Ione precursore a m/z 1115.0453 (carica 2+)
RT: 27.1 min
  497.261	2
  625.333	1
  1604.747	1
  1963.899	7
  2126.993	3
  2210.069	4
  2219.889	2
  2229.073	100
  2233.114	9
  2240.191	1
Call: [+57.0215]-SPVGVQPILNEHTFC[+57.0215]AGMSK
Confidence: long shot
Precursor neutral mass: 2228.076 Da
Annotated peaks: {"625.333": "b6", "1604.747": "y14", "2229.073": "prec"}

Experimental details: Sample from Homo sapiens. Leaflet tissue homogenised in T-PER with protease inhibitors, acetone precipitation, urea, DTT/iodoacetamide, trypsin digestion, C18 ZipTip desalting; nanoUHPLC C18 (Bruker Fifteen column), timsTOF Pro DDA-PASEF, positive mode. Digestion protease: trypsin.